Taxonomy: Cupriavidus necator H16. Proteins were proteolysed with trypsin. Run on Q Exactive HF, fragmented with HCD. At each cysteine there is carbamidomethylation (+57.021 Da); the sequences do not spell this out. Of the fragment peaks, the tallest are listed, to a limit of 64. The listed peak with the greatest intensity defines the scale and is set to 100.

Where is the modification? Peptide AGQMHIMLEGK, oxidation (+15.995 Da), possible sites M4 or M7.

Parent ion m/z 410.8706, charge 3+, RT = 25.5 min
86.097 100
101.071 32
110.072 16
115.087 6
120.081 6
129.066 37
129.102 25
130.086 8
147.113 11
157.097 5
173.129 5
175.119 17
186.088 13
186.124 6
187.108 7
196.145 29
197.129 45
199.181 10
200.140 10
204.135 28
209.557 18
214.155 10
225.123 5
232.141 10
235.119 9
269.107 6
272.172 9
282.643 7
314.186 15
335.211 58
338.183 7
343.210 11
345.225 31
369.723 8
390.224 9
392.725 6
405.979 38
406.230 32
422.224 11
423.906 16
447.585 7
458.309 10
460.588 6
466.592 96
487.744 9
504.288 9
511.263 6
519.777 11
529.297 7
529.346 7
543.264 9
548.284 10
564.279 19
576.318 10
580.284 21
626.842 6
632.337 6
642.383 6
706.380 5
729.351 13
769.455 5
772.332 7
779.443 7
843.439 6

Checked against y7++ at 422.224, y6+ at 706.380 and y7+ at 843.439: M7 fits, no fit for M4. Modified at M7: AGQMHIM[Oxidation]LEGK.

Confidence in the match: confident, 99%
What each peak is:
- 86.097: imm L/I
- 101.071: a2+
- 110.072: imm H
- 129.066: b2+
- 129.102: y1-H2O+
- 130.086: y1-NH3+
- 147.113: y1+
- 186.124: y2-H2O+
- 187.108: y2-NH3+
- 204.135: y2+
- 390.224: y7-CH4SO++
- 422.224: y7++
- 487.744: y8++
- 529.297: y5-CH4SO+
- 543.264: y9-NH3++
- 548.284: y10-CH4SO++
- 580.284: y10++
- 642.383: y6-CH4SO+
- 706.380: y6+
- 779.443: y7-CH4SO+
- 843.439: y7+